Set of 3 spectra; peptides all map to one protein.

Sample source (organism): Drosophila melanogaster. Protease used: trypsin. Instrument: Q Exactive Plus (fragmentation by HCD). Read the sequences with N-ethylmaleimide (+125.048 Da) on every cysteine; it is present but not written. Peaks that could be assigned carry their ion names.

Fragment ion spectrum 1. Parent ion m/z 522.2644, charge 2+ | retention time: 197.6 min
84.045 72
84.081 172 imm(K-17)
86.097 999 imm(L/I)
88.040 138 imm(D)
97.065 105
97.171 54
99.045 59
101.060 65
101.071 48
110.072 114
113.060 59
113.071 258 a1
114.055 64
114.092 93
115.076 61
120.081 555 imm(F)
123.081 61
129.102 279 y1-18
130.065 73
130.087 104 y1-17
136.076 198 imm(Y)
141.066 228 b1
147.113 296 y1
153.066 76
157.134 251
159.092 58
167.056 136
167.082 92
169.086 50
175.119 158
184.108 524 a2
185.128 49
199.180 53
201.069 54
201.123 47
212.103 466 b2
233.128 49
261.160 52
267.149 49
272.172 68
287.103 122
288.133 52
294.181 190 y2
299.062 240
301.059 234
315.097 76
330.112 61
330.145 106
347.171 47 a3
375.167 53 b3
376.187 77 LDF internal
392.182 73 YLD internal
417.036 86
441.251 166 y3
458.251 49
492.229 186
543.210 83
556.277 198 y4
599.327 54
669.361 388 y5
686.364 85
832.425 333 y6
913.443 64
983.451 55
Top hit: (+26)-NAYLDFFK (confidence 85%)

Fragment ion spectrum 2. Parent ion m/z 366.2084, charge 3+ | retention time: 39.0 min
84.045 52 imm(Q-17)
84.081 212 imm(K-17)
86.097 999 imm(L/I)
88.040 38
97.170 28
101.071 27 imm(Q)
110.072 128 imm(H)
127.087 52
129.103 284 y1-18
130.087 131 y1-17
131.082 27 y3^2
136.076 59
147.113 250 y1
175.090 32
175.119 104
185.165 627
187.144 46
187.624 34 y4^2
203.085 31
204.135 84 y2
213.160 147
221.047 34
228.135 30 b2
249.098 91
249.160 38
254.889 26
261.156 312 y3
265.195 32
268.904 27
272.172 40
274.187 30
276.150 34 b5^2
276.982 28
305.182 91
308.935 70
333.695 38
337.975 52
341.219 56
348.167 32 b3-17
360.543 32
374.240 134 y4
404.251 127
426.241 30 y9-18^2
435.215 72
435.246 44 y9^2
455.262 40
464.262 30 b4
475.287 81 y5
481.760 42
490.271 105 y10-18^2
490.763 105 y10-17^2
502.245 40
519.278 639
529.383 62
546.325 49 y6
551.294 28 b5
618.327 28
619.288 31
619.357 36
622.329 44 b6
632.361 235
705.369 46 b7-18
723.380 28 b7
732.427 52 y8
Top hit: VQHVSATLGGK (confidence 99%)

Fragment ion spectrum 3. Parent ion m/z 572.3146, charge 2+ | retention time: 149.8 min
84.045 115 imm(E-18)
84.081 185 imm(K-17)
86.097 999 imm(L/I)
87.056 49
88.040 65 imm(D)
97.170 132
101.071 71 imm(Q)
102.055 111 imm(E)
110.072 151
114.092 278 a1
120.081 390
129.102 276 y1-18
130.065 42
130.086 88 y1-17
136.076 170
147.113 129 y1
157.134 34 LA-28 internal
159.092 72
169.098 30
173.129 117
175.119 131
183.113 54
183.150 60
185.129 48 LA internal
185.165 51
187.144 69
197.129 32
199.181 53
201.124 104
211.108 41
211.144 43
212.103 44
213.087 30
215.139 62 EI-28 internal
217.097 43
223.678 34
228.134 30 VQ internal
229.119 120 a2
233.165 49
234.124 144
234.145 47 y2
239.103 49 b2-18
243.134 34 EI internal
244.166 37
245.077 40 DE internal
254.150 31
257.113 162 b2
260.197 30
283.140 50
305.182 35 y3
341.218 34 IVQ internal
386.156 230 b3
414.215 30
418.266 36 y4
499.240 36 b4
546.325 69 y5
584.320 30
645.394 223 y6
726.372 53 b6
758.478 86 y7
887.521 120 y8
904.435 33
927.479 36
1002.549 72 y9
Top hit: (ac)-VDEIVQLASK (confidence 85%)

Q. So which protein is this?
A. Alanine--tRNA ligase, cytoplasmic (AlaRS, Q9VLM8).

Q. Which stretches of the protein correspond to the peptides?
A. NAYLDFFK (11-18), VQHVSATLGGK (922-932), VDEIVQLASK (950-959).

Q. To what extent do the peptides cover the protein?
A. 29/966 residues (3%).